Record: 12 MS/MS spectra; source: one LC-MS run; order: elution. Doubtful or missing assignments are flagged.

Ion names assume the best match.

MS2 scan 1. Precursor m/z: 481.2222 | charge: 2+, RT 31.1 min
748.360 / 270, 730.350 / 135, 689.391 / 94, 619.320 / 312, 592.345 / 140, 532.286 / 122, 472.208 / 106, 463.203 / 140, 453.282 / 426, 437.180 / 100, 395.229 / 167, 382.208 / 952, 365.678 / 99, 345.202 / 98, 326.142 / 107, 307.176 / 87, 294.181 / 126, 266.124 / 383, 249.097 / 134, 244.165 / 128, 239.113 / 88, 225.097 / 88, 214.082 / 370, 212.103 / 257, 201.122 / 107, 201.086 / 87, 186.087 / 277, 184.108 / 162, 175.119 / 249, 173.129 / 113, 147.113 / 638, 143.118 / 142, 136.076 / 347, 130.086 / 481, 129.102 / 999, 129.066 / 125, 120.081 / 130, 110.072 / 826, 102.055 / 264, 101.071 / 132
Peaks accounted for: 101.071 int GA-28, 102.055 imm. E, 110.072 imm. H, 120.081 imm. F, 129.066 int GA, 129.102 y1-18, 130.086 y1-17, 147.113 y1, 186.087 a3, 201.086 int AE, 214.082 b3, 225.097 int SH, 239.113 int HT, 294.181 y2, 365.678 y6-18(2+), 395.229 y3, 532.286 y4, 619.320 y5, 730.350 y6-18, 748.360 y6
Leading candidate: [+27.9949]-GGAESHTFK
Estimated confidence: probable, 85%
Not ruled out: anything else, outside chance, 15%
Modifications: formylation on the N-terminus
Precursor error: -0.3 ppm
Species: Mus musculus
Measured neutral mass: 960.430 Da
Order taken from the database: G1-A3

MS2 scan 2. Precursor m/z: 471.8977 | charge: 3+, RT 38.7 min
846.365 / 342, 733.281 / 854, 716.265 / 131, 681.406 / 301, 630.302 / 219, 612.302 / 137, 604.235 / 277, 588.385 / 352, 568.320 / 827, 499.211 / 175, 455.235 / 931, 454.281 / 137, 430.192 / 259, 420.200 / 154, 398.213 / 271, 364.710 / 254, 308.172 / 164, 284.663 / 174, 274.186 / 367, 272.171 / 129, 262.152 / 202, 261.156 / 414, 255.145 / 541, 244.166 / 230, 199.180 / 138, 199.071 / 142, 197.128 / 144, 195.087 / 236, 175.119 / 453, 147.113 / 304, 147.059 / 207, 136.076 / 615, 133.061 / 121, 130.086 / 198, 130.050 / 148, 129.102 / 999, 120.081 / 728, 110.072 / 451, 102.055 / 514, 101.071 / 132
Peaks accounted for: 102.055 imm. E, 110.072 imm. H, 129.102 y1-18, 130.086 y1-17, 147.113 y1, 195.087 int GH, 261.156 y2, 284.663 y5(2+), 308.172 int LGH, 398.213 y3, 430.192 b4, 455.235 y4, 568.320 y5, 604.235 b5, 681.406 y6, 716.265 b6-17, 733.281 b6, 846.365 b7
Leading candidate: KGDEC[+71.0371]ELLGHNK
Estimated confidence: probable, 90%
Modifications: propionamide on C5
Precursor error: -0.4 ppm
Species: Mus musculus
Measured neutral mass: 1412.671 Da
Order taken from the database: K1-E4

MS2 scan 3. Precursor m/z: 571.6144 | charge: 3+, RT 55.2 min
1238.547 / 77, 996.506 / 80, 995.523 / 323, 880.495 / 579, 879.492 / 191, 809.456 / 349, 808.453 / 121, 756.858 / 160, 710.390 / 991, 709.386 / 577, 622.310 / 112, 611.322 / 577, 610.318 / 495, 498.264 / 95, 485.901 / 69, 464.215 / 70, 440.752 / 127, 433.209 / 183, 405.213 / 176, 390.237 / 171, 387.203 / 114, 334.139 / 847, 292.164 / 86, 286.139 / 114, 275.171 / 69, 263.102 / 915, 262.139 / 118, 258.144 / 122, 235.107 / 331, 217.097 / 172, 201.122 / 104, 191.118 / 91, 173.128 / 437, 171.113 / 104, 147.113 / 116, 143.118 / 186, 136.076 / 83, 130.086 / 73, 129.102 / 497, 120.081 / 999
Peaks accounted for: 129.102 y1-18, 130.086 y1-17, 147.113 y1, 173.128 a2, 201.122 b2, 258.144 b3, 275.171 y2, 485.901 y12(3+), 622.310 y10(2+), 756.858 y13(2+)
Leading candidate: SLGPDTRPPEC[+57.0215]VD[+14.0157]QK
Estimated confidence: outside chance, 15%
Not ruled out: SLGPDTR[+14.0157]PPEC[+57.0215]VDQK, outside chance, 10%; SLGPDTRPPE[+14.0157]C[+57.0215]VDQK, outside chance, 10%; anything else, favoured, 65%
Localization is not certain.
Measured neutral mass: 1711.821 Da

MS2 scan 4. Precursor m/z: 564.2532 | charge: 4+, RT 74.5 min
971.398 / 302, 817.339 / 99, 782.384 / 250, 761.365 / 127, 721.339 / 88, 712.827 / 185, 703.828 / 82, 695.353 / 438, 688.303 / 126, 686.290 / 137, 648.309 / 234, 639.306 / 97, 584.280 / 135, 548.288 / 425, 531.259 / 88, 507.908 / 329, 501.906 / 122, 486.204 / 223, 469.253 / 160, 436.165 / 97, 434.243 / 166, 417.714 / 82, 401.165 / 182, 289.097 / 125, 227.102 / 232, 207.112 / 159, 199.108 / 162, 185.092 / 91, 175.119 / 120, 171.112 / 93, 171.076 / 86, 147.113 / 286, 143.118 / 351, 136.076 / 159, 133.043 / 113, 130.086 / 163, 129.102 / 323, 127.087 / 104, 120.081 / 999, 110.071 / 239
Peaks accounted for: 110.071 imm. H, 120.081 imm. F, 127.087 a2, 129.102 y1-18, 130.086 y1-17, 133.043 imm. C(cam), 147.113 y1, 185.092 int PS, 289.097 int NC[+71.0371], 401.165 int PSTD, 434.243 y3, 436.165 int FNC[+71.0371], 486.204 b8(2+), 531.259 y4-17, 548.288 y4, 686.290 b12(2+), 695.353 y5, 782.384 y6, 971.398 b8
Leading candidate: GPHKDEFC[+57.0215]PSTDTSFNC[+71.0371]LK
Estimated confidence: uncertain, 40%
Not ruled out: anything else, uncertain, 60%
Measured neutral mass: 2252.984 Da

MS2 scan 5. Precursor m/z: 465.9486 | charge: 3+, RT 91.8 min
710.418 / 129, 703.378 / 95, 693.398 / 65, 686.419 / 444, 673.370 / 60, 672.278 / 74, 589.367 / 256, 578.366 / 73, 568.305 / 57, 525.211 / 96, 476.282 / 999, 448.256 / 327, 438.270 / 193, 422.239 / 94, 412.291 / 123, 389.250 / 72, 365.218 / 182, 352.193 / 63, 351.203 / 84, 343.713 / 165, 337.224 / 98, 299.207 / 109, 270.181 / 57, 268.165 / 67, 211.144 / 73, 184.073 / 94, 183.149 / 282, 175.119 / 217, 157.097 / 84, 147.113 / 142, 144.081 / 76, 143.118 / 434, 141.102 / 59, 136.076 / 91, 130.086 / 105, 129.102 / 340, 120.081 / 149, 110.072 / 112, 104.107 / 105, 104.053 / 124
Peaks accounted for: 141.102 b2-18(2+), 175.119 y1, 183.149 int LP-28, 211.144 int LP, 299.207 b2, 343.713 y6(2+), 389.250 y3, 412.291 b3, 476.282 y4, 578.366 b5-18, 589.367 y5, 686.419 y6, 693.398 b6-17, 710.418 b6
Leading candidate: IK[+57.0215]LPSNPISTLR
Estimated confidence: favoured, 65%
Not ruled out: [+57.0215]-IKLPSNPISTLR, outside chance, 10%; anything else, outside chance, 25%
Localization is not certain.
Measured neutral mass: 1394.824 Da

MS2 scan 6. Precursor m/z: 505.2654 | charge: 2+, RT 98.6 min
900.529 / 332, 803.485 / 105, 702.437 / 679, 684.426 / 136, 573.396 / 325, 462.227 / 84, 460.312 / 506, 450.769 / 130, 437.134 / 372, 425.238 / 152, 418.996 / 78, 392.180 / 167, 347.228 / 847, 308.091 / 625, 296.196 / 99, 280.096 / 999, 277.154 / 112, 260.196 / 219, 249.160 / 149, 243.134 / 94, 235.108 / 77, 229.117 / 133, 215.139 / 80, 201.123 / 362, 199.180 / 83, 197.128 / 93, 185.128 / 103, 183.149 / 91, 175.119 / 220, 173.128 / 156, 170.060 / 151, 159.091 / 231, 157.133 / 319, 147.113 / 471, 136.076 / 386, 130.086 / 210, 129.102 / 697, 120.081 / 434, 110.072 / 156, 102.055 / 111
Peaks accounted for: 102.055 imm. E, 129.102 y1-18, 130.086 y1-17, 147.113 y1, 173.128 int IS-28, 201.123 int IS, 215.139 int EI-28, 229.117 int VE, 243.134 int EI, 260.196 y2, 280.096 a3, 308.091 b3, 347.228 y3, 437.134 b4, 460.312 y4, 573.396 y5, 684.426 y6-18, 702.437 y6
Leading candidate: C[+47.9847]GVEIISLK
Estimated confidence: probable, 85%
Not ruled out: anything else, outside chance, 15%
Modifications: trioxidation on C1
Precursor error: +0.1 ppm
Species: Mus musculus
Measured neutral mass: 1008.516 Da
Order taken from the database: C1-V3

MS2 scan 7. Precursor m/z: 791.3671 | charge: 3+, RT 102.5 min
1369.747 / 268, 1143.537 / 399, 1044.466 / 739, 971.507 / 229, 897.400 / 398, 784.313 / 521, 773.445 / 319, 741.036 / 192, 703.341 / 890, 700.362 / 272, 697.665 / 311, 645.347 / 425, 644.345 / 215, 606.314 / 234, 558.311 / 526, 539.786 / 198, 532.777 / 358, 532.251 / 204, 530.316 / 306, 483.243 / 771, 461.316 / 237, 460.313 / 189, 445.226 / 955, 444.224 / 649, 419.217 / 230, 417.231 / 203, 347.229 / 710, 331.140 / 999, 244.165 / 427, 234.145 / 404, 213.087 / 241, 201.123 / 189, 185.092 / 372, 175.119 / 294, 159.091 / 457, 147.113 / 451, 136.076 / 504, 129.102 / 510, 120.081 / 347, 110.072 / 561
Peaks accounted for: 110.072 imm. H, 120.081 imm. F, 129.102 y1-18, 147.113 y1, 234.145 y2, 703.341 y18(3+), 741.036 y19(3+), 784.313 y7, 897.400 y8, 1044.466 y9, 1143.537 y10
Leading candidate: C[+47.9847]LDRSEVLHQVFISTC[+57.0215]DSSK
Estimated confidence: outside chance, 35%
Not ruled out: anything else, favoured, 65%
Measured neutral mass: 2371.079 Da

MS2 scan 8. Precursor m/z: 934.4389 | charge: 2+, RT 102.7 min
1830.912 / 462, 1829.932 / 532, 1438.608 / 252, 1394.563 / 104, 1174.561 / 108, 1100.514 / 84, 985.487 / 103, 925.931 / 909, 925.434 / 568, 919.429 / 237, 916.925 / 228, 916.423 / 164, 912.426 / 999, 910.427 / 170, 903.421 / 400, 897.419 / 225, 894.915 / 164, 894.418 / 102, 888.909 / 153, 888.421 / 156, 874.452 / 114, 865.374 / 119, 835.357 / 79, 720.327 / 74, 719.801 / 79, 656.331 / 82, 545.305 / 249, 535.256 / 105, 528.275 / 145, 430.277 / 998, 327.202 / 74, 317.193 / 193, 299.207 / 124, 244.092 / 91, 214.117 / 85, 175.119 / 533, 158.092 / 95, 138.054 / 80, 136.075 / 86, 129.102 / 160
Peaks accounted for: 129.102 a2, 158.092 y1-17, 175.119 y1, 214.117 b3, 244.092 int NE, 299.207 a4, 317.193 y3, 327.202 b4, 430.277 y4, 528.275 y5-17, 545.305 y5, 656.331 y6-18, 865.374 b9, 874.452 y8, 897.419 y17-17(2+), 925.434 p-18(2+), 925.931 p-17(2+), 985.487 y9-18, 1100.514 y10-17, 1174.561 y11, 1438.608 b14
Leading candidate: GVGIISEGNETVEDIAAR with a calcium ion in place of two protons (+37.947 Da) (unlocalised)
Estimated confidence: probable, 90%
Measured neutral mass: 1866.863 Da

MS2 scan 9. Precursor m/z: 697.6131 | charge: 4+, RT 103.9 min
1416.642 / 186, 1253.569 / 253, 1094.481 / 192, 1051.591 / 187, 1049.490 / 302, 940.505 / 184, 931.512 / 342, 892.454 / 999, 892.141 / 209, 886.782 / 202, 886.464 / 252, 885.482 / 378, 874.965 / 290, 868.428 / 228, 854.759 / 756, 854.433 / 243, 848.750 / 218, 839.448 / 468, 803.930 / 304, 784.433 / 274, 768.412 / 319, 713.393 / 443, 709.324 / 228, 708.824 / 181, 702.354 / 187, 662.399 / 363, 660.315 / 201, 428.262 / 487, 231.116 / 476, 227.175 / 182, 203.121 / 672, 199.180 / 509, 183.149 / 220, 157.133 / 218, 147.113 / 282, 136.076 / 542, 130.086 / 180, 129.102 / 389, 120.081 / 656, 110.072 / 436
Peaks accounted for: 110.072 imm. H, 120.081 imm. F, 129.102 y1-18, 130.086 y1-17, 136.076 imm. Y, 147.113 y1, 199.180 a2, 227.175 b2, 662.399 y5, 854.433 y21(3+), 892.454 b15(2+), 940.505 b8
Leading candidate: ILEDRLEALGFQHSC[+71.0371]INDYRPVK
Estimated confidence: outside chance, 30%
Not ruled out: anything else, favoured, 70%
Measured neutral mass: 2786.423 Da

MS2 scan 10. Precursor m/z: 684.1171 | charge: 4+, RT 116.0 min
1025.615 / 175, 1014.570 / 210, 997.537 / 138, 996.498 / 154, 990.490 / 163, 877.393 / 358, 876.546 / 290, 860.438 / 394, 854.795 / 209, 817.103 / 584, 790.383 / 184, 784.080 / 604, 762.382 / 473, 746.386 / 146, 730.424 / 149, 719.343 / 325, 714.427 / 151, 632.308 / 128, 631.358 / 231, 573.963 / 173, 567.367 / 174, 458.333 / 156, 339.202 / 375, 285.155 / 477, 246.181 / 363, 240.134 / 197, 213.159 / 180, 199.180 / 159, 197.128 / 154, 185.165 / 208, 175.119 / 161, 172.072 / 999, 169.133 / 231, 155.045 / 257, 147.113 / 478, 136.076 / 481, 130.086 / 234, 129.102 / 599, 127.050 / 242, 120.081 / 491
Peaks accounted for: 120.081 imm. F, 129.102 y1-18, 130.086 y1-17, 136.076 imm. Y, 147.113 y1, 155.045 b2-17, 169.133 int PV-28, 172.072 b2, 185.165 int LV-28, 197.128 int PV, 213.159 int LV, 246.181 y2, 285.155 b3, 458.333 y4, 573.963 y16(3+), 746.386 y20(3+), 762.382 y14(2+), 784.080 y21(3+), 817.103 y22(3+), 854.795 y23(3+), 860.438 y16(2+), 997.537 b9-17, 1014.570 b9
Leading candidate: GNLVIRPYTPVSSDDDKGFVDLVVK
Estimated confidence: probable, 90%
Modifications: none
Precursor error: +0.3 ppm
Species: Mus musculus
Measured neutral mass: 2732.439 Da
Order taken from the database: G1-N2, R6-T9, P10-V11, S12-D21, L22-V23

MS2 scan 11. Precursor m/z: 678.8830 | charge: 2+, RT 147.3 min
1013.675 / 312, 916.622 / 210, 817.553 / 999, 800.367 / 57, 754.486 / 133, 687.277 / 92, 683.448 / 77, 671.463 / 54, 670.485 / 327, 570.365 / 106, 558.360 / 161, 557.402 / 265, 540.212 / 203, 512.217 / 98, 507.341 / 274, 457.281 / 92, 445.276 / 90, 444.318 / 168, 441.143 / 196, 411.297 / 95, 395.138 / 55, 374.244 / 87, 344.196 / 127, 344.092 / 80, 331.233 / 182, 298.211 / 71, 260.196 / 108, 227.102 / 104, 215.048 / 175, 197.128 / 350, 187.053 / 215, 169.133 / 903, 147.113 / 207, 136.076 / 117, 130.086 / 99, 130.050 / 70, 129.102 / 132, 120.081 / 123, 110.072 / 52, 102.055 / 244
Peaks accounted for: 102.055 imm. E, 120.081 imm. F, 129.102 y1-18, 130.086 y1-17, 147.113 y1, 169.133 int PV-28, 187.053 a2, 197.128 int PV, 215.048 b2, 227.102 int EP, 260.196 y2, 298.211 int LLA, 331.233 y3, 344.092 b3, 344.196 int PVF, 374.244 int FLL, 411.297 int LLLA, 441.143 b4, 444.318 y4, 457.281 int PVFL, 507.341 y9(2+), 512.217 a5, 540.212 b5, 557.402 y5, 570.365 int PVFLL, 670.485 y6, 683.448 int PVFLLL, 687.277 b6, 800.367 b7, 817.553 y7, 916.622 y8, 1013.675 y9
Leading candidate: C[+39.9949]AEPVFLLLAIK
Estimated confidence: favoured, 75%
Not ruled out: anything else, outside chance, 25%
Measured neutral mass: 1355.751 Da

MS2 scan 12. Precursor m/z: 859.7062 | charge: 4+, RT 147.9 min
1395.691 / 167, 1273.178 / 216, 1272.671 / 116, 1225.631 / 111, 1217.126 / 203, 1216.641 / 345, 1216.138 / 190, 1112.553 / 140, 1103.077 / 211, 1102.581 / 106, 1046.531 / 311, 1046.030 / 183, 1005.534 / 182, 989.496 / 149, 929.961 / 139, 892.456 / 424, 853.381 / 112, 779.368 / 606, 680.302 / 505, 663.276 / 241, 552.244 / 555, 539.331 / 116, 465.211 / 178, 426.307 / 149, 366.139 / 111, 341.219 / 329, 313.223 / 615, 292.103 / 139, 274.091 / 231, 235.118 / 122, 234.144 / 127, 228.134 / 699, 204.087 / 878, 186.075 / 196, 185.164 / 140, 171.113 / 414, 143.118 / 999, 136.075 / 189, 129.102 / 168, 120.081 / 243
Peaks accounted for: 120.081 imm. F, 129.102 y1-18, 143.118 a2, 171.113 b2, 228.134 b3, 234.144 y2, 235.118 int PH, 313.223 a4, 341.219 b4, 465.211 y4, 552.244 y5, 663.276 y6-17, 680.302 y6, 779.368 y7, 892.456 y8, 1005.534 y9, 1216.138 b23(2+), 1216.641 b23(2+) isotope, 1272.671 b24(2+), 1273.178 b24(2+) isotope, 1395.691 y13
Leading candidate: GLGILTTMTVLLHEVPHEVGDFAILVQSGC[+71.0371]SK
Estimated confidence: uncertain, 40%
Not ruled out: anything else, uncertain, 60%
Measured neutral mass: 3434.796 Da

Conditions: The sample under study is from Mus musculus. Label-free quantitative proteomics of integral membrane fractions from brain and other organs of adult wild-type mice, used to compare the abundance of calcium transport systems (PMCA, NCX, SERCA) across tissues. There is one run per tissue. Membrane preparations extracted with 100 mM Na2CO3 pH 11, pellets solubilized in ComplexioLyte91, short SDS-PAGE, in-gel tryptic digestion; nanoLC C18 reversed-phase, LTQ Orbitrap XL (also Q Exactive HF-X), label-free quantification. Sample conditions: genotype: wild type; material: intestine; extract: integral membrane fraction (carbonate-extracted); time: adult. Digestion of the proteins employed trypsin.